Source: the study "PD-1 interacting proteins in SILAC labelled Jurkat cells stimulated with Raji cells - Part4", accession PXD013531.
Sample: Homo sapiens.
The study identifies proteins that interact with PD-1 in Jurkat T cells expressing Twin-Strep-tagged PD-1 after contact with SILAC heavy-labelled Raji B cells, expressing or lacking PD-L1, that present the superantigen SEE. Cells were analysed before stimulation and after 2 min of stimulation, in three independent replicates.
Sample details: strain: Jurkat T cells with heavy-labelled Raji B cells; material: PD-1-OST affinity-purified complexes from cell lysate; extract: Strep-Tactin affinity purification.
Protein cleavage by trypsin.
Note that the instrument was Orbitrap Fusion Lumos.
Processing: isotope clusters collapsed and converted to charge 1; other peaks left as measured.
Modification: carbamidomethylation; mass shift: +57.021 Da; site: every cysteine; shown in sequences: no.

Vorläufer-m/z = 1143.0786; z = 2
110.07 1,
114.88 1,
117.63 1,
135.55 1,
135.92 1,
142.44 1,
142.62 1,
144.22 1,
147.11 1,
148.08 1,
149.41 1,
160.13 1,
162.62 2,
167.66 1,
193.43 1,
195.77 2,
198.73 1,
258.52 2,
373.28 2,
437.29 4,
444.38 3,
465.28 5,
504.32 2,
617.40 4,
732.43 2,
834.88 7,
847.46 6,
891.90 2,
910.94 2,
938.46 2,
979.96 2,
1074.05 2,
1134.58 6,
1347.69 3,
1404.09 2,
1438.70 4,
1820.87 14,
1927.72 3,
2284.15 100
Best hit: IITHPNFN(deam)GNTLDN(deam)DIMLIK
ID confidence: moderate
Other candidates: IITHPN(deam)FNGNTLDN(deam)DIMLIK (very weak)
From protein: Trypsin (P00761); Location: 78-97; Measured neutral mass: 2284.143 Da
Fragment matches under the best match:
110.07 1 [immonium H],
114.88 1 [none],
117.63 1 [none],
135.55 1 [none],
135.92 1 [none],
142.44 1 [none],
142.62 1 [none],
144.22 1 [none],
147.11 1 [y1],
148.08 1 [none],
149.41 1 [none],
160.13 1 [none],
162.62 2 [none],
167.66 1 [none],
193.43 1 [none],
195.77 2 [none],
198.73 1 [none],
258.52 2 [none],
373.28 2 [y3],
437.29 4 [a4],
444.38 3 [none],
465.28 5 [b4],
504.32 2 [y4],
617.40 4 [y5],
732.43 2 [y6],
834.88 7 [b15^2],
847.46 6 [y7],
891.90 2 [none],
910.94 2 [y16^2],
938.46 2 [none],
979.96 2 [none],
1074.05 2 [none],
1134.58 6 [prec-NH3^2],
1347.69 3 [y12],
1404.09 2 [none],
1438.70 4 [b13],
1820.87 14 [y16],
1927.72 3 [none],
2284.15 100 [none]